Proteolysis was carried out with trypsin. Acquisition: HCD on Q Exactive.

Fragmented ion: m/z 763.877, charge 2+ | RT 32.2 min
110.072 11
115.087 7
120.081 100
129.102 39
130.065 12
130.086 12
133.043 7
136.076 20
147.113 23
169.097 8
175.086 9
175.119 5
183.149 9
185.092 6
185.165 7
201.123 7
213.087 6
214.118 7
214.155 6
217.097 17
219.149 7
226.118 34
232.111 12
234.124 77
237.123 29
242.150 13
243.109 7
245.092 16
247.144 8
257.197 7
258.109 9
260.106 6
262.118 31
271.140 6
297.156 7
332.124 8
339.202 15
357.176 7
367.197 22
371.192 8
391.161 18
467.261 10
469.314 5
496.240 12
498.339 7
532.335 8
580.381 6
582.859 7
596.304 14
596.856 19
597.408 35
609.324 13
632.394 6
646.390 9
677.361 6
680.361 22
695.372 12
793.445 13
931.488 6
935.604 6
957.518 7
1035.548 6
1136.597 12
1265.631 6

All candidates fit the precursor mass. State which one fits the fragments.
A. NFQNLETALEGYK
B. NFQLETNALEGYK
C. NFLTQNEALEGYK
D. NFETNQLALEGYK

NFETNQLALEGYK, listed as D. Matching b and y ions: 7 for A, 7 for B, 7 for C and 11 for D.

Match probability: 99%
Fragment annotation: 120.08 = imm. F; 129.10 = y1-H2O; 130.09 = y1-NH3; 136.08 = imm. Y; 147.11 = y1; 214.16 = int QL-CO; 234.12 = a2; 242.15 = int QL; 243.11 = int NQ; 245.09 = b2-NH3; 262.12 = b2; 367.20 = y3; 371.19 = int ALEG; 391.16 = b3; 496.24 = y4; 609.32 = y5; 680.36 = y6; 793.45 = y7; 1035.55 = y9; 1136.60 = y10; 1265.63 = y11
Probable co-eluting peptide: KKQIVPQLQEVFA (2+, m/z 764.45): 237.12 = y2; 257.20 = b2; 498.34 = b4; 597.41 = b5; 931.49 = y8; 935.60 = b8